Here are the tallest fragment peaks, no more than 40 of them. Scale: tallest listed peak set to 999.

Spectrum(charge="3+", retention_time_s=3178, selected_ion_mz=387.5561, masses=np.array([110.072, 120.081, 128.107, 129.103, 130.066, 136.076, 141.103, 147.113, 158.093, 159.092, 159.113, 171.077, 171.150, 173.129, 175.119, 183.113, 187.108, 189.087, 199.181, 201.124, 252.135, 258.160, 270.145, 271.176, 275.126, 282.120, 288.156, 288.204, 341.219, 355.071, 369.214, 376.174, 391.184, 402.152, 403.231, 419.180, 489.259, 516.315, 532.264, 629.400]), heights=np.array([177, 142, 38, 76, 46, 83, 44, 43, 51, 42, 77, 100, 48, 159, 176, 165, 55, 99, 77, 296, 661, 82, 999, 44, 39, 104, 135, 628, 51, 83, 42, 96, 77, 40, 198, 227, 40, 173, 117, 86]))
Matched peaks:
y1 +R	175.119
y2 +L	288.204
y3 +D	403.231
y4 +I	516.315
y5 +L	629.400
b2 +[+43.0058]-TH	282.120
b3 +H	419.180
b4 +I	532.264
y1-NH3	158.093
y2-NH3	271.176
a3	391.184
H immonium	110.072
ID: [+43.0058]-THHILIDLR
Est. probability: 99%
Mods: carbamylation on the N-terminus
Theoretical neutral mass: 1159.6462 Da
Explained intensity: 35%

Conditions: The origin of the sample is Homo sapiens. Conditions of this sample: material: bladder tissue; method: LC-MS/MS, Q Exactive HF. Proteins were cut into peptides with trypsin. Method used for fragmentation: HCD.